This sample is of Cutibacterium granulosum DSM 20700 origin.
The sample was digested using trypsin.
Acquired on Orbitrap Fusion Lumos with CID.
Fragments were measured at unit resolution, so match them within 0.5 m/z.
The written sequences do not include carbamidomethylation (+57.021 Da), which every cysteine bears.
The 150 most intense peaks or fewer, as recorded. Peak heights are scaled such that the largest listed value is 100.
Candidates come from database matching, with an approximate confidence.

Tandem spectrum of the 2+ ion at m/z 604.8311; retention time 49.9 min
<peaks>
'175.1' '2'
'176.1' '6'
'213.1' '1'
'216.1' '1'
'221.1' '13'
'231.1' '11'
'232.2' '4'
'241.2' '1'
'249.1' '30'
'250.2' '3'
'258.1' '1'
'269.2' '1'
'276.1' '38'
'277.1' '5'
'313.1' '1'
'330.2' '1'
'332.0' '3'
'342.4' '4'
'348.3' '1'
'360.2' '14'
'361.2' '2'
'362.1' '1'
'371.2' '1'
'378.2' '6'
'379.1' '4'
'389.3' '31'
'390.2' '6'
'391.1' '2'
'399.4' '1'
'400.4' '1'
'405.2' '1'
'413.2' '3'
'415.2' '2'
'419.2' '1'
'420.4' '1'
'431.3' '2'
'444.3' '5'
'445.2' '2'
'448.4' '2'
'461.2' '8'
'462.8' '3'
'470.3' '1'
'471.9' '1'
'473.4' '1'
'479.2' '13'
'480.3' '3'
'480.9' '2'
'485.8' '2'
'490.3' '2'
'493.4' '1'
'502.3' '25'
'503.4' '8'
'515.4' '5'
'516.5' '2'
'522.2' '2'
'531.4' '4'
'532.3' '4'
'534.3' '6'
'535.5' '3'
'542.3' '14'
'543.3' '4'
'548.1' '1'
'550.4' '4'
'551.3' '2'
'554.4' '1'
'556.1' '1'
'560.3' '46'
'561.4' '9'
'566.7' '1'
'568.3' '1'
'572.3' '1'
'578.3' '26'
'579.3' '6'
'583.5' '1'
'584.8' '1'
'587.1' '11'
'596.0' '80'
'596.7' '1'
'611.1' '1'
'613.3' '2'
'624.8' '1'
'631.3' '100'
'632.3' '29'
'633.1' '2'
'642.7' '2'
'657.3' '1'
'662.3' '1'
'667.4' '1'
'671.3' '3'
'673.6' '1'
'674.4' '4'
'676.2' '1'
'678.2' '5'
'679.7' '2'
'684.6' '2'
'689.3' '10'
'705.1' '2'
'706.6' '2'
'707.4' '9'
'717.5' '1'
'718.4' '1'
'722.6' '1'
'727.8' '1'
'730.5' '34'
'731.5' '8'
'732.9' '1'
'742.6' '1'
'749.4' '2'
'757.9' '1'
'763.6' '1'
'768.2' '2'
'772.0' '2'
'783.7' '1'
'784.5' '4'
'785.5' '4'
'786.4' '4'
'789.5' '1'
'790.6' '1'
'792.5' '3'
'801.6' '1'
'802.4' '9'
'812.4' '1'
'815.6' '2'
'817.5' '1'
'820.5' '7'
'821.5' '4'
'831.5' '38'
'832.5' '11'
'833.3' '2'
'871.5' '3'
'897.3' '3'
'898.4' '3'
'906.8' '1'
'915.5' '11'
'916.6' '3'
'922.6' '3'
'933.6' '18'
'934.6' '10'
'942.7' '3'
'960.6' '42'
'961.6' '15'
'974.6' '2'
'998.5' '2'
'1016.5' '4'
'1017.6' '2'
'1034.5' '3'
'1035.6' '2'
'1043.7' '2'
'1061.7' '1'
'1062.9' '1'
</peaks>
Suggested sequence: FTETVELLTR
Confidence: almost certain, 99%
Modifications: none | Elemental formula: C54H89N13O18 | Monoisotopic mass: 1207.6449 Da | Bonds covered: 8 of 9 | Neutral mass: 1207.648 Da | Residues the ladder does not order: F1-T2
Assignments: a2 (221.1), b2-H2O (231.1), b2 (249.1), y2 (276.1), b3-H2O (360.2), b3-H2O isotope (361.2), b3 (378.2), y3 (389.3), y3 isotope (390.2), b4-H2O (461.2), b4 (479.2), b4 isotope (480.3), y4 (502.3), y4 isotope (503.4), b5-H2O (560.3), b5-H2O isotope (561.4), b5 (578.3), b5 isotope (579.3), precursor-H2O²⁺ (596.0), y5 (631.3), y5 isotope (632.3), b6-H2O (689.3), b6 (707.4), y6 (730.5), y6 isotope (731.5), b7-H2O (802.4), b7 (820.5), b7 isotope (821.5), y7 (831.5), y7 isotope (832.5), b8-H2O (915.5), b8-H2O isotope (916.6), b8 (933.6), b8 isotope (934.6), y8 (960.6), y8 isotope (961.6), b9-H2O (1016.5), b9-H2O isotope (1017.6), b9 (1034.5), b9 isotope (1035.6)